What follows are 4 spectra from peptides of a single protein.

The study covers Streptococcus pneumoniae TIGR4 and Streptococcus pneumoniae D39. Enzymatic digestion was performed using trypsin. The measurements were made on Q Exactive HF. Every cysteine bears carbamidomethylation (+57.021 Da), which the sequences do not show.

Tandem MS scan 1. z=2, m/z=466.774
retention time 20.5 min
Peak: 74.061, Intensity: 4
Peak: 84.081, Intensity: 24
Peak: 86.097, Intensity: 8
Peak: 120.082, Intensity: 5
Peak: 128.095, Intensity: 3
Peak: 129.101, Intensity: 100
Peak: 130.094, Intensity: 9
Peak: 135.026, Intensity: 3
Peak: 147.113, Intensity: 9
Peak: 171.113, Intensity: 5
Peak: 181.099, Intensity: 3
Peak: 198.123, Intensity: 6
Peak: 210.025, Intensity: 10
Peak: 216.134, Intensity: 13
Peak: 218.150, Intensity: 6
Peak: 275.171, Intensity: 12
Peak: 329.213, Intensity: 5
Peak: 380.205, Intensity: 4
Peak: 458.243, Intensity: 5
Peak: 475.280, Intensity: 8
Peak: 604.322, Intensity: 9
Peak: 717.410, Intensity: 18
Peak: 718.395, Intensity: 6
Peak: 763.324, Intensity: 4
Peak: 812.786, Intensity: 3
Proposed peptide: SKLESLGAK (confidence 99%)
Matched peaks:
129.101  y1-H2O
84.081  Imm-K-NH3
717.410  y7
216.134  b2
275.171  y3
604.322  y6
147.113  y1
475.280  y5
86.097  Imm-L/I
218.150  y2
198.123  b2-H2O
329.213  b3

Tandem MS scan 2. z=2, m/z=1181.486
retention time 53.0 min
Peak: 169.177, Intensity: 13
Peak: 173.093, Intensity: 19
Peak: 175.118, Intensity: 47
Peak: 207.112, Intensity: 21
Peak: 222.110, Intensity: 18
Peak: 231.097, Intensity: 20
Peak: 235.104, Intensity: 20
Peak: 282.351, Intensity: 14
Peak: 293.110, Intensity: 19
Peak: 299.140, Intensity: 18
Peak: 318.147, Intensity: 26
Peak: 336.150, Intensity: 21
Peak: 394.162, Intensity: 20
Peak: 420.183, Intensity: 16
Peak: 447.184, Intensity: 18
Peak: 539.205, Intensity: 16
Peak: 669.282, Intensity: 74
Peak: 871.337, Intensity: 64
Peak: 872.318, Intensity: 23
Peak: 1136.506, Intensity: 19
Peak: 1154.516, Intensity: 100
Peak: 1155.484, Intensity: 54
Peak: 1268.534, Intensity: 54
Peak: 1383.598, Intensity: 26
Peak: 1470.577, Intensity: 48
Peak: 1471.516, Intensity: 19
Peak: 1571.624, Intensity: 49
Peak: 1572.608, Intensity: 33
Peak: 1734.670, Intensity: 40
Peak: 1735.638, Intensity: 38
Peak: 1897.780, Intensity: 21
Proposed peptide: YATEYYTSDNPSVSDSEYDR (confidence 99%)
Matched peaks:
1154.516  y10
669.282  y5
871.337  y7
1268.534  y11
1571.624  y14
1470.577  y13
175.118  y1
1734.670  y15
318.147  b3-H2O
1897.780  y16
336.150  b3
207.112  a2
394.162  int. TEY
235.104  b2
231.097  int. TE
293.110  int. EY
1136.506  y10-H2O
173.093  int. AT
447.184  b4-H2O

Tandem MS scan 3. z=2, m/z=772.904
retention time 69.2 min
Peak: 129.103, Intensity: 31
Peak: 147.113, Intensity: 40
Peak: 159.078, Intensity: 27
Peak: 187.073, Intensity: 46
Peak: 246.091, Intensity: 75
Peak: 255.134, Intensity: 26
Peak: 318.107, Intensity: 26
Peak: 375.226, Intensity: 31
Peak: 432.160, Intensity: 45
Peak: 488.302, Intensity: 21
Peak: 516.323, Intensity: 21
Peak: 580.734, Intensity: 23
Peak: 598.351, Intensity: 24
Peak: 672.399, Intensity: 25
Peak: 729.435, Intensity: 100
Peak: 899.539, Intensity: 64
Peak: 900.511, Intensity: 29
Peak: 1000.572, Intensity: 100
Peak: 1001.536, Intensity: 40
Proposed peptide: DAMNITGLGPSIVEK (confidence 99%)
Matched peaks:
1000.572  y10
246.091  int. MN
187.073  b2
432.160  b4
147.113  y1
375.226  y3
129.103  y1-H2O
159.078  a2
318.107  b3
672.399  y6
488.302  y4

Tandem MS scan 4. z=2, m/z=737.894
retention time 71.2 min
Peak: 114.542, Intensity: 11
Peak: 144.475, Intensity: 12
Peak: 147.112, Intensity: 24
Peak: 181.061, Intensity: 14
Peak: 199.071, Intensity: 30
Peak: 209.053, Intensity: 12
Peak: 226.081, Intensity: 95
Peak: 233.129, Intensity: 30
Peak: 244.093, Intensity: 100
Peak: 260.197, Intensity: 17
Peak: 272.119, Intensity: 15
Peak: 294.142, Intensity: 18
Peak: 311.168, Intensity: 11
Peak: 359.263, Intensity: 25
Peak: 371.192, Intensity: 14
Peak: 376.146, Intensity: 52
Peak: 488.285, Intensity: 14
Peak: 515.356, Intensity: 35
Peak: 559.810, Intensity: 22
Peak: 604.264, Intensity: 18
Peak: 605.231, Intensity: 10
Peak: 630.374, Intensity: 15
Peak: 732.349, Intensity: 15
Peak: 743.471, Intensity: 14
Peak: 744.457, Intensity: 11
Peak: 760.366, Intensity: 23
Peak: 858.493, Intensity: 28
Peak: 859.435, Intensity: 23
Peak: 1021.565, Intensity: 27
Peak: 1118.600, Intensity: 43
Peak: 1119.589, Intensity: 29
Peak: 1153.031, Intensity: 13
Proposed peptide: ENLPYDIDGVVIK (confidence 99%)
Matched peaks:
244.093  b2
226.081  b2-H2O
1118.600  y10
515.356  y5
858.493  y8
1021.565  y9
359.263  y3
147.112  y1
559.810  y10²⁺
604.264  int. PYDID
260.197  y2
630.374  y6
743.471  y7
371.192  int. DGVV

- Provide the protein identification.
  DNA ligase (ligA, Q04KH2, Streptococcus pneumoniae).

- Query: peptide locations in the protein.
  YATEYYTSDNPSVSDSEYDR (15-34), ENLPYDIDGVVIK (266-278), DAMNITGLGPSIVEK (433-447), SKLESLGAK (603-611).

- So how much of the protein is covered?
  Coverage by residue: 57 of 652 (9%).